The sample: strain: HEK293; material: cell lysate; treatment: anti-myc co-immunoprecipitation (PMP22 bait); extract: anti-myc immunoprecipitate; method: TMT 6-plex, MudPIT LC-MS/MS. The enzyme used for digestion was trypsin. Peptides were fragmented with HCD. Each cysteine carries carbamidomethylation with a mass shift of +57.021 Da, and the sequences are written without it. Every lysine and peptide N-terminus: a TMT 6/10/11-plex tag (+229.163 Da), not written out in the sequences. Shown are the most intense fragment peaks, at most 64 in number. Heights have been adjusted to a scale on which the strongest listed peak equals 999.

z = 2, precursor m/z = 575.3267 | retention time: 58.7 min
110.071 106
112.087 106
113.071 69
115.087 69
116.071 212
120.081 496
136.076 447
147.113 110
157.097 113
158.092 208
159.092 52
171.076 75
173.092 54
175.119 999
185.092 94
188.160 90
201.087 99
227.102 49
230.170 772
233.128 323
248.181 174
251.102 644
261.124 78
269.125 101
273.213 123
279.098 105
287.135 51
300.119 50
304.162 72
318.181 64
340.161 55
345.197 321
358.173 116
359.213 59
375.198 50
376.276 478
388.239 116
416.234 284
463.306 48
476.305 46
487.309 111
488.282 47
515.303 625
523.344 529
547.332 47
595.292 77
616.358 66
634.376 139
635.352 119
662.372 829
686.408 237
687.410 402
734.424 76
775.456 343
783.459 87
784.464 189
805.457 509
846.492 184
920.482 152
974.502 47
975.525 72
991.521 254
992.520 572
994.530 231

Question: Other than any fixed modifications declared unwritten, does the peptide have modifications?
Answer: Modifications to report: none.

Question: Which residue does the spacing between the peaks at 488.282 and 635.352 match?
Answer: Observed 147.070, residue mass 147.068, matched to phenylalanine (F).

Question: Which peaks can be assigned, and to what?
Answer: 175.119 (y1); 304.162 (y2); 375.198 (y3); 488.282 (y4); 635.352 (y5); 318.181 (y5^2); 734.424 (y6); 805.457 (y7); 345.197 (b1); 416.234 (b2); 515.303 (b3); 662.372 (b4); 775.456 (b5); 846.492 (b6); 158.092 (y1-17); 287.135 (y2-17); 358.173 (y3-17); 388.239 (a2); 487.309 (a3); 634.376 (a4); 173.092 (internal AE-28); 201.087 (internal AE); 112.087 (immonium R-17); 120.081 (immonium F); 230.170 (intact tag)

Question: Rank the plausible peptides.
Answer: {"DAVFLAER": "99%"}

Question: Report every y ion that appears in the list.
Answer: y1, y2, y3, y4, y5, y6 and y7.

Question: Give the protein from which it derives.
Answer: Cell division cycle protein 27 homolog (CDC27, P30260), residues 23 to 30.

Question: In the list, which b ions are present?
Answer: b1, b2, b3, b4, b5 and b6.

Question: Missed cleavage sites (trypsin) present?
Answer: None.